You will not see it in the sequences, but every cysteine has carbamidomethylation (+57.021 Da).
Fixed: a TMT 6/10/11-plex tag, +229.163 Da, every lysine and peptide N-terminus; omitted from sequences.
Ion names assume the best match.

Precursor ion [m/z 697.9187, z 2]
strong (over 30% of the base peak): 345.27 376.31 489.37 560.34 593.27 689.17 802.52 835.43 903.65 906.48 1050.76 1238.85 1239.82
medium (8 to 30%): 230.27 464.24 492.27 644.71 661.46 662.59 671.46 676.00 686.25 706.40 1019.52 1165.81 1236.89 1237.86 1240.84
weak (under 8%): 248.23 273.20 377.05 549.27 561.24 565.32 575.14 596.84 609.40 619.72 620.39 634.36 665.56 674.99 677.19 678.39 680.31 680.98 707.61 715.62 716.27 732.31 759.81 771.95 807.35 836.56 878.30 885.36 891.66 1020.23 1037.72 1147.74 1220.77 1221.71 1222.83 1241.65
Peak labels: 376.31 = y1; 489.37 = y2; 560.34 = y3; 802.52 = y5; 903.65 = y6; 1050.76 = y7; 492.27 = b2; 593.27 = b3; 706.40 = b4; 835.43 = b5; 906.48 = b6; 1019.52 = b7; 671.46 = y4-H2O; 464.24 = a2; 565.32 = a3; 678.39 = a4; 345.27 = b1 or y4 2+; 689.17 = parent-H2O 2+; 561.24 = y3 M+1; 836.56 = b5 M+1
Candidate: DFTLQ(deam)ALK - very high
PTMs: deamidation on Q5
Molecular formula: C59[13C]8H109N11[15N]2O18
Calculated mass: 1393.8223 Da
Error: +0.4 ppm
Bond coverage: 7 of 7
Source protein: dihydropyrimidine dehydrogenase (NADP(+)) (PAPYR_2780, A0ABQ8UP25)
Protein positions: 259-266
Species: Paratrimastix pyriformis
Observed mass: 1393.823 Da
Residues the ladder does not order: none

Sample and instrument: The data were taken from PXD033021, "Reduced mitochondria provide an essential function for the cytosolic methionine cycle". The sample originates from Paratrimastix pyriformis. Conditions of this sample: material: cells; tmt channels: differential centrifugation subcellular fractions (LOPIT). The peptides result from digestion with trypsin. For these measurements the instrument was Orbitrap Fusion and fragmentation was done by CID. Fragments were measured at unit resolution, so match them within 0.5 m/z.